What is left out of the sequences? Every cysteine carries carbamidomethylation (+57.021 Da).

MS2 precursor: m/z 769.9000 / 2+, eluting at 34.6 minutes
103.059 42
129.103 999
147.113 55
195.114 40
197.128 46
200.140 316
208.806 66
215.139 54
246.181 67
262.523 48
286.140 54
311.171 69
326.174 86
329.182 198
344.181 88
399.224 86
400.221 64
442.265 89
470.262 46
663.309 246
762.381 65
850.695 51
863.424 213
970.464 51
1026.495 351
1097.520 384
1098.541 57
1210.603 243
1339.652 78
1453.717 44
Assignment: AKELAYTVCQEVK
Est. probability: 99%
Chemical formula: C67H111N17O22S
Error: +2.9 ppm
Matched intensity: 78%
Bond coverage: 9 of 12
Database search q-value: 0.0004
Neutral mass: 1537.785 Da
Fragment assignments:
129.103  y1-H2O
147.113  y1
200.140  b2
246.181  y2
311.171  b3-H2O
329.182  b3
442.265  b4
663.309  y5
762.381  y6
863.424  y7
1026.495  y8
1097.520  y9
1210.603  y10
1339.652  y11

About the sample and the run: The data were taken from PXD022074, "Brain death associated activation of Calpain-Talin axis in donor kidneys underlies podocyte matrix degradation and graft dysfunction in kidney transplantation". The sample was prepared from Homo sapiens. Conditions of this sample: run type: fraction series; material: kidney cortex biopsy, pooled; fraction: gel slice 16. The protease here was trypsin. Spectrometer: Q Exactive HF.